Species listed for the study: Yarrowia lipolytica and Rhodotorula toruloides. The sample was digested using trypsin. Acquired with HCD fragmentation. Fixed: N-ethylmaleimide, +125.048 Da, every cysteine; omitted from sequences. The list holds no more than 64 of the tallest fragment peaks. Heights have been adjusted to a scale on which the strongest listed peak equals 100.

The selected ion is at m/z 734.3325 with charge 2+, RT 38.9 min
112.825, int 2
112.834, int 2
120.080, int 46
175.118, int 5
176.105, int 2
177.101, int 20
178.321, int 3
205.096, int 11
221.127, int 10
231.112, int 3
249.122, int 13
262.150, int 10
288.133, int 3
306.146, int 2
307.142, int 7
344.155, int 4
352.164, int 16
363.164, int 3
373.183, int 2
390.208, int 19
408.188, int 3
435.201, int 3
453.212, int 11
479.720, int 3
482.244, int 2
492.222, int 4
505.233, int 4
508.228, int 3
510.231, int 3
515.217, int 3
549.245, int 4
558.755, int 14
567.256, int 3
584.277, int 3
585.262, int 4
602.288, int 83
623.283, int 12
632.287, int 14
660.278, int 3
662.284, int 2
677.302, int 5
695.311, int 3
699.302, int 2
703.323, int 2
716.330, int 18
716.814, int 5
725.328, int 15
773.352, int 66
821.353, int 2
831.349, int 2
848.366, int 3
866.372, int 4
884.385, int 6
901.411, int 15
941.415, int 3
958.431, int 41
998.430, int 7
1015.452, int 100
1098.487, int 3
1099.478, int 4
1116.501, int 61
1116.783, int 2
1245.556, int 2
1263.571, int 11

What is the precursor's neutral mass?
Evaluating 2 × (m/z − 1.00728) gives 1466.650 Da.

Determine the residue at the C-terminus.
That is arginine (R).

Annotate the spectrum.
ion	m/z
y10	1015.452
y5	602.288
y7	773.352
y11	1116.501
imm F	120.080
y9	958.431
a2	177.101
y3	390.208
y6	716.330
b3	352.164
y8	901.411
precursor-H2O²⁺	725.328
y12²⁺	632.287
y11²⁺	558.755
internal-FT	249.122
y12-H2O²⁺	623.283
b2	205.096
y12	1263.571
b4	453.212
y2	262.150
internal-FT-CO	221.127
y10-NH3	998.430
y8-NH3	884.385
y1	175.118
b7-H2O	677.302
internal-TGGQ	344.155
b6-H2O	549.245
b5-H2O	492.222
y5-NH3	585.262
y11-NH3	1099.478
y4	505.233
b9	866.372
internal-FTG-H2O	288.133
y5-H2O	584.277
b9-H2O	848.366
y9-NH3	941.415
y10²⁺	508.228
b4-H2O	435.201
internal-FT-H2O	231.112
b5	510.231
b6	567.256
internal-FTGG	363.164
b7	695.311
y9²⁺	479.720
y11-H2O	1098.487
y12-H2O	1245.556
internal-FTG	306.146
y6-NH3	699.302
y3-NH3	373.183

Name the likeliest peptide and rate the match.
GFFTGGQGNPDQSR
Conf.: high, 99%
Also possible: none

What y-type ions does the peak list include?
y1, y2, y3, y4, y5, y6, y7, y8, y9, y10, y11 and y12.

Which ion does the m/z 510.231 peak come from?
The peak at m/z 510.231 is assigned to b5, which represents the first 5 residues (GFFTG), charge 1+.

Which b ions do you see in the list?
b2, b3, b4, b5, b6, b7 and b9.

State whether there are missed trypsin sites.
No missed cleavages.